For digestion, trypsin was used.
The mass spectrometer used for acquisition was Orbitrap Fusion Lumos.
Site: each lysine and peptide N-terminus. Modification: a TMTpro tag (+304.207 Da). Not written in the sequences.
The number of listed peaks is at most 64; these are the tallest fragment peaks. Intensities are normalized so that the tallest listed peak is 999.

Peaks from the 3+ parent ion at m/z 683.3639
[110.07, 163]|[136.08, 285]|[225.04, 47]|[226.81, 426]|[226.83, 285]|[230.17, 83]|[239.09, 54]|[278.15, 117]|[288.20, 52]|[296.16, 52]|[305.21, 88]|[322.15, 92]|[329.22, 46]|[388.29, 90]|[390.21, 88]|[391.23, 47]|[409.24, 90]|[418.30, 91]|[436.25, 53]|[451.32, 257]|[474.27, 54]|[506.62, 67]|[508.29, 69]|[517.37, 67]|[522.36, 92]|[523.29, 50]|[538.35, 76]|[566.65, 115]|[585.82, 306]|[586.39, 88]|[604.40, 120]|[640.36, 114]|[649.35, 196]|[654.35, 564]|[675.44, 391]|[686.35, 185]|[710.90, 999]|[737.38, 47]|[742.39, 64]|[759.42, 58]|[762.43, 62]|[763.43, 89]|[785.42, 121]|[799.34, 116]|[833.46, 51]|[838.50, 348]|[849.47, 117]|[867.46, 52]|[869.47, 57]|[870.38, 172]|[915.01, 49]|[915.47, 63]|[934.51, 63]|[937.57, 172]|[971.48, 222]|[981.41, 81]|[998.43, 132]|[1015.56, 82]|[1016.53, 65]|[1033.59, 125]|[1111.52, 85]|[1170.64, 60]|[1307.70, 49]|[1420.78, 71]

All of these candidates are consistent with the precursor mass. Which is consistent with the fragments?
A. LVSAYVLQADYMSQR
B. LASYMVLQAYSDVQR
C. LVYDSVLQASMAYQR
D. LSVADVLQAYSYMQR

It's A: LVSAYVLQADYMSQR. Ion types: b and y; matched: 11 for A, 1 for B, 2 for C and 3 for D.

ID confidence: confident
Peak assignments:
Imm-Y	136.08
cleaved tag	305.21
y_3+	390.21
b_1+	418.30
b_2+	517.37
b_3-H2O+	586.39
b_3+	604.40
b_4+	675.44
y_6+	799.34
b_5+	838.50
y_7+	870.38
b_6+	937.57
y_8-NH3+	981.41
y_8+	998.43
y_9+	1111.52